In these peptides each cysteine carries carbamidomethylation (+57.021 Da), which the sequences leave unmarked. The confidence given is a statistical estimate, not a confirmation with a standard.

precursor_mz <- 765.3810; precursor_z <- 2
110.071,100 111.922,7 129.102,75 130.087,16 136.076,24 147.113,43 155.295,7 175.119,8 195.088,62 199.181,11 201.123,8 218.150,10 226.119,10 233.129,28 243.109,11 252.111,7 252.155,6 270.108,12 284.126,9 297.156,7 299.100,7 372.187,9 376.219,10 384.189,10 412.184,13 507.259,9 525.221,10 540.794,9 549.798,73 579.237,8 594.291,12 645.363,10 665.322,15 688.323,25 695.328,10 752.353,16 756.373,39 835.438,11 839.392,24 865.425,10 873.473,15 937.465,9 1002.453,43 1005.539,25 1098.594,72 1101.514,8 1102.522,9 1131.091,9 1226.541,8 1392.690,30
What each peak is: {"110.07": "imm H", "129.10": "y_1-18", "195.09": "b_2", "147.11": "y_1", "756.37": "precursor-18(2+)", "1392.69": "y_15", "1005.54": "y_11", "130.09": "y_1-17", "752.35": "b_8", "665.32": "y_7", "594.29": "y_6", "835.44": "y_9", "865.43": "b_9", "525.22": "b_5", "376.22": "y_4", "695.33": "b_7", "218.15": "y_2", "507.26": "y_5", "201.12": "y_2-17", "252.11": "b_3"}
Best hit: HGGCLGLGLASMGTAK
Conf.: secure
Lower-ranked matches: none
PTMs: only the fixed ones; Calculated monoisotopic mass: 1528.7490 Da; Precursor error: -1.0 ppm; Share of listed intensity explained: 51%; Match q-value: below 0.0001; Protein match: 26S proteasome non-ATPase regulatory subunit 1 (NEMVEDRAFT_v1g193603, A7SUA4); Protein positions: 485-500; Neutral mass: 1528.747 Da
Likely co-fragmented peptide: GDPYPQEVAATVQR, 2+, precursor 765.88. Ions: y_1 175.12, b_3 270.11, y_6 645.36, y_8 873.47, y_10 1098.59

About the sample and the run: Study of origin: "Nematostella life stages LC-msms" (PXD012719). Sample species: Nematostella vectensis. Proteins were subjected to digestion with trypsin. Fragment spectra were generated by HCD and measured on Q Exactive.